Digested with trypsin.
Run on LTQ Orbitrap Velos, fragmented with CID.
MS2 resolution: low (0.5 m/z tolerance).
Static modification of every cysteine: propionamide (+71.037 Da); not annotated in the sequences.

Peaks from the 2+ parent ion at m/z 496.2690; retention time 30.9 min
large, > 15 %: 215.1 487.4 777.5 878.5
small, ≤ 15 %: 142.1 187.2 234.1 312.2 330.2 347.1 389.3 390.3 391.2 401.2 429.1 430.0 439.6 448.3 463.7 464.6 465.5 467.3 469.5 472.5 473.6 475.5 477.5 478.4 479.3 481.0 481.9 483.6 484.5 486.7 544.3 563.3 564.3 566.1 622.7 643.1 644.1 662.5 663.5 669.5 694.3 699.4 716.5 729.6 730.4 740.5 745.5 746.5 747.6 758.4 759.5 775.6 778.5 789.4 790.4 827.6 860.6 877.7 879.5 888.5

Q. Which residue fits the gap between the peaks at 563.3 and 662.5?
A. The match is valine (V): gap 99.2, residue mass 99.1.

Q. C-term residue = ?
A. K = lysine.

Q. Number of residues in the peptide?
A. Number of residues: 9.

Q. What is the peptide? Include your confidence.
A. ITDVDTLSK [secure, 99%]

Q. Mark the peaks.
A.
mz,ion
187.2,a2
215.1,b2
312.2,b3-H2O
401.2,a4
448.3,y4
487.4,precursor-H2O++
544.3,b5
563.3,y5
564.3,y5 M+1
662.5,y6
663.5,y6 M+1
730.4,a7
777.5,y7
778.5,y7 M+1
878.5,y8
879.5,y8 M+1

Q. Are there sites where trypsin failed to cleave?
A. None present.

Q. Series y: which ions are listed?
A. y4, y5, y6, y7 and y8.

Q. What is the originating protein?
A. Glutamate 2,3-aminomutase (eam, Q185C5), residues 68 to 76.